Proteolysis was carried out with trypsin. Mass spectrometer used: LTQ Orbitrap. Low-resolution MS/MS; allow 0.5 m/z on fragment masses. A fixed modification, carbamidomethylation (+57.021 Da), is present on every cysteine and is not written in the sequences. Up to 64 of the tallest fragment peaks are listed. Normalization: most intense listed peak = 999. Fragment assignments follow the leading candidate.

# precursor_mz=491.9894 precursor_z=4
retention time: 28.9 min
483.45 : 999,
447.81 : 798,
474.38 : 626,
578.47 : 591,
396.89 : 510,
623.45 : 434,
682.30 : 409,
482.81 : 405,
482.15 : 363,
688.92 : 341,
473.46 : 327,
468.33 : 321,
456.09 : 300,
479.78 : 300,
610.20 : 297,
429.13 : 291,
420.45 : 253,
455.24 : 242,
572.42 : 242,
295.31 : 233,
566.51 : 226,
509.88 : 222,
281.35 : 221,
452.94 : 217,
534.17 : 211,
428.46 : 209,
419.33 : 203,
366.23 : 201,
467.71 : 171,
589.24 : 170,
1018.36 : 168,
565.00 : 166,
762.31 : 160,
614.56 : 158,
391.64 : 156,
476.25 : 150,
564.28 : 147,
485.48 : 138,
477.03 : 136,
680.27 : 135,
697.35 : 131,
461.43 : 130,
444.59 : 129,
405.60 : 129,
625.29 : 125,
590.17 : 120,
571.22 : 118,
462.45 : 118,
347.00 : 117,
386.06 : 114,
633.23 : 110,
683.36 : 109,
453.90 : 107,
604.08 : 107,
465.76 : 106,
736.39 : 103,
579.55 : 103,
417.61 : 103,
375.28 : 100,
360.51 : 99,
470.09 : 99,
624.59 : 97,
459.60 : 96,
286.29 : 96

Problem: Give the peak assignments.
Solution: y2 or b5 2+ = 295.31, y3 = 366.23, b12 3+ = 447.81, y8 2+ = 474.38, y4-H2O = 476.25, b9 2+ = 509.88, y10 2+ = 566.51, b5-H2O = 571.22, b10 2+ = 578.47, b5 = 589.24, y11 2+ = 623.45, y5 = 625.29, y6 = 682.30, y6 isotope = 683.36, y12 2+ = 688.92, b13 2+ = 736.39, b9 = 1018.36

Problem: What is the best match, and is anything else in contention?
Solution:
#1 HLNSHMNALHQGMQANR[Label:13C(6)]	99%

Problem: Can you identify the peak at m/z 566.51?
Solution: mz=566.51; ion=y10 2+; description=the last 10 residues (ALHQGMQANR), charge 2+

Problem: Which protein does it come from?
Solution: Glucose-6-phosphate 1-dehydrogenase X (G6pdx, Q00612), residues 120 to 136.

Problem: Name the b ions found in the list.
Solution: b5, b9, b10, b12 and b13.

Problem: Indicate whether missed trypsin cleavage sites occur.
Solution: None.